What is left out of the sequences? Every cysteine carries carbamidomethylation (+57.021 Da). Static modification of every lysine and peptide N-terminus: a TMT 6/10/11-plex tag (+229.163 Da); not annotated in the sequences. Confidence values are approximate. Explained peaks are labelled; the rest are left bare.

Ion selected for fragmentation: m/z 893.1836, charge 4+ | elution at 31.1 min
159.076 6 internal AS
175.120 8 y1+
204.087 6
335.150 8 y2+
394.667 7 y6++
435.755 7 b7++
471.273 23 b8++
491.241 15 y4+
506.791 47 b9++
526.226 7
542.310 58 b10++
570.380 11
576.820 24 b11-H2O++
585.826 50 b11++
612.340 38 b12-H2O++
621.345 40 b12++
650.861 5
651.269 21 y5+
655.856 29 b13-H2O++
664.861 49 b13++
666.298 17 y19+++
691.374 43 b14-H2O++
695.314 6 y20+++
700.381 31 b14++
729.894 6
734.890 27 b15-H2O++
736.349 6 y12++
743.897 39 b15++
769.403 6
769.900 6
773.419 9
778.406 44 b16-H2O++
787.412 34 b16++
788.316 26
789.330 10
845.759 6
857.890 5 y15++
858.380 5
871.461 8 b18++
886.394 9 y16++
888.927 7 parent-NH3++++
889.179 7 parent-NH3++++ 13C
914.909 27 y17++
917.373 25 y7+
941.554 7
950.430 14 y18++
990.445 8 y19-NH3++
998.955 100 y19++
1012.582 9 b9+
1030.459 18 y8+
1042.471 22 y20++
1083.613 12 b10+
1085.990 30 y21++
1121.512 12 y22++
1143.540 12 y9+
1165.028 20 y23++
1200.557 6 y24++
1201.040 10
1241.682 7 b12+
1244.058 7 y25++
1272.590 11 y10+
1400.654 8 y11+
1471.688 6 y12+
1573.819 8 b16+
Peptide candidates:
* RPAASSAAAASASASSPAGGGGEAQELLEHCGVCR, very high, 98%
Molecular formula: C141[13C]4H238N47[15N]O53S2
Share of listed intensity explained: 90%
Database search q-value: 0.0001

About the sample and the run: Taxon: Rattus norvegicus. Experimental condition: material: adenohypophysis; multiplexed conditions: negative control and GnRH (gonadorelin) treated. Enzyme used for proteolysis: trypsin. These are HCD spectra acquired on Q Exactive HF.